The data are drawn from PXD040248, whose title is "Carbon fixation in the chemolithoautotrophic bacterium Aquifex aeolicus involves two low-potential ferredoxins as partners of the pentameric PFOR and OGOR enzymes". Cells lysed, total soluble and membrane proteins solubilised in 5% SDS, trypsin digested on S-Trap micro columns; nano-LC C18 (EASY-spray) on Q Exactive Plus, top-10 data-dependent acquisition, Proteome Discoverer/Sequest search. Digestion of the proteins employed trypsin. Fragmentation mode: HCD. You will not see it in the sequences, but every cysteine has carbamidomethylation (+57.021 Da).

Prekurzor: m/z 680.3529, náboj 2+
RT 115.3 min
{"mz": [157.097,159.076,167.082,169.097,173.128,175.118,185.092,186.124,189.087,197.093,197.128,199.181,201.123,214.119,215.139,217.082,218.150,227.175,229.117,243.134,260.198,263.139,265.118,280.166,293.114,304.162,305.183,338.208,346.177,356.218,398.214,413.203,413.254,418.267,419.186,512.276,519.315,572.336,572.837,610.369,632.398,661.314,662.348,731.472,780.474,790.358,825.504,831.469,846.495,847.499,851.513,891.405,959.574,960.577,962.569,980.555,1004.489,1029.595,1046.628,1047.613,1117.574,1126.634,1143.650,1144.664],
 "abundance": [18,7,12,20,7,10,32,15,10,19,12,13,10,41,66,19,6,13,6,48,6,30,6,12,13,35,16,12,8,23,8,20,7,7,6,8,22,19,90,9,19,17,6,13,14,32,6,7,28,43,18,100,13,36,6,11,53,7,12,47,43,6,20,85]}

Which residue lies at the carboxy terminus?
R = arginine.

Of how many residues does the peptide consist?
It has 11 residues.

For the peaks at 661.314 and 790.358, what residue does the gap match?
A residue mass of 129.043, that of glutamate (E), matches the observed gap of 129.044.

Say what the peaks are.
y1 +R 175.118; y2 +E 304.162; y3 +D 419.186; y5 +EL 661.314; y6 +E 790.358; y7 +T 891.405; y8 +L 1004.489; y9 +L 1117.574; b2 +EI 243.134; b3 +L 356.218; b3-H2O 338.208; a2 215.139

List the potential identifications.
EILLTEELDER (firm)
Another precursor seems to contribute: VNPSLDVITLSAK [z=2] - b2 214.119; y2 218.150; y3 305.183; y4 418.267; y5 519.315; y6 632.398; y8 846.495; y9 959.574